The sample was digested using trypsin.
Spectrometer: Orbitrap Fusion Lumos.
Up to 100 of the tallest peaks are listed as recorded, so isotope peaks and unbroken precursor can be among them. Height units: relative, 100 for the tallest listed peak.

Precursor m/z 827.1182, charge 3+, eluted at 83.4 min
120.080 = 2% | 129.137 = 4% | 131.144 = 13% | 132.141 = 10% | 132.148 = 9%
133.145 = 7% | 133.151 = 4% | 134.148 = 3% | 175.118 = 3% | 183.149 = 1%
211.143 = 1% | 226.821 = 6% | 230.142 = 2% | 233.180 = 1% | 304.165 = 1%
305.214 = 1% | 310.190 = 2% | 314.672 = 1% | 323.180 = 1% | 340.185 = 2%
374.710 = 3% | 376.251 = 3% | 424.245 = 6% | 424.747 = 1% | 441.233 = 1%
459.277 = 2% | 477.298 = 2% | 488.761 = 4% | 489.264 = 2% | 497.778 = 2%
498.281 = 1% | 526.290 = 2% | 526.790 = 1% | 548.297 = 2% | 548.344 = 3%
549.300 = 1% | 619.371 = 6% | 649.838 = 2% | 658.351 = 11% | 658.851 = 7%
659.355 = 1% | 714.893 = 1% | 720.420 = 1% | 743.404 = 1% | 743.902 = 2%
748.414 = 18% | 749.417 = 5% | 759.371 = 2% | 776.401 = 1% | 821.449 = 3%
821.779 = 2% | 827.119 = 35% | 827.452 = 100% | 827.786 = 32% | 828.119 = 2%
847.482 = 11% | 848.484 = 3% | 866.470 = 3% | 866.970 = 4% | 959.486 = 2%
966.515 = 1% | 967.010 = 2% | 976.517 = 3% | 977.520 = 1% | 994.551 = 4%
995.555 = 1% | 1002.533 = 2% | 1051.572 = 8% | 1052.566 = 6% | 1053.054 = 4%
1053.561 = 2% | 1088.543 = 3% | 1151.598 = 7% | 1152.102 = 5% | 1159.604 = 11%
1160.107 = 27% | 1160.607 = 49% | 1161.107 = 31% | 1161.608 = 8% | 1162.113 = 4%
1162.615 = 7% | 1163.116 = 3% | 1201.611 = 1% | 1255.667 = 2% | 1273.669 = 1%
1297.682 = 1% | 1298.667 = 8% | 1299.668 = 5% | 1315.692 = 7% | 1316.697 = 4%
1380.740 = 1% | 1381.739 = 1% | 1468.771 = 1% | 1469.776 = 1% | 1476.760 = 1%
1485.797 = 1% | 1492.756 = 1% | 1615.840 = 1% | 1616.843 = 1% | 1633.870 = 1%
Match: [TMTpro]-ATAAEVFGLPLETVTSEQRR
Reliability: 99%
Lower-ranked matches: none in contention
Mods: a TMTpro tag on the N-terminus
Chemical formula: C102[13C]7H180N28[15N]2O35
Monoisotopic mass: 2478.3403 Da
Precursor mass error: -3.0 ppm
Explained intensity: 64%
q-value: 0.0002
Observed mass: 2478.333 Da
Residues whose order the peaks leave open: P10-E12, T13-V14, T15-E17, Q18-R19
Peak labels:
imm(F): 120.08
reporter: 129.14
reporter: 131.14
reporter: 132.14
reporter: 132.15
reporter: 133.15
reporter: 133.15
reporter: 134.15
y1: 175.12
internal-LP-CO: 183.15
internal-LP: 211.14
y3++: 230.14
internal-VFG: 304.17
cleaved tag: 305.21
internal-PLE: 340.19
b1: 376.25
internal-PLET: 441.23
y3: 459.28
b2: 477.30
y8++: 488.76
y8++ isotope: 489.26
b4: 619.37
y11-NH3++: 649.84
y11++: 658.35
y11++ isotope: 658.85
y11++ 2nd isotope: 659.36
y12++: 714.89
a5: 720.42
y13++: 743.40
y13++ isotope: 743.90
b5: 748.41
b5 isotope: 749.42
y6-NH3: 759.37
y6: 776.40
p-NH3+++: 821.45
p-NH3+++ isotope: 821.78
p+++: 827.12
p+++ isotope: 827.45
p+++ 2nd isotope: 827.79
p+++ 3rd isotope: 828.12
b6: 847.48
b6 isotope: 848.48
y15++: 866.47
y15++ isotope: 866.97
y8-NH3: 959.49
y17++: 966.52
y17++ isotope: 967.01
y8: 976.52
y8 isotope: 977.52
b7: 994.55
b7 isotope: 995.56
b8: 1051.57
y10-NH3: 1201.61
y11-H2O: 1297.68
y11-NH3: 1298.67
y11-NH3 isotope: 1299.67
y11: 1315.69
y11 isotope: 1316.70
y13-NH3: 1468.77
y13-NH3 isotope: 1469.78
y13: 1485.80
y14-NH3: 1615.84
y14-NH3 isotope: 1616.84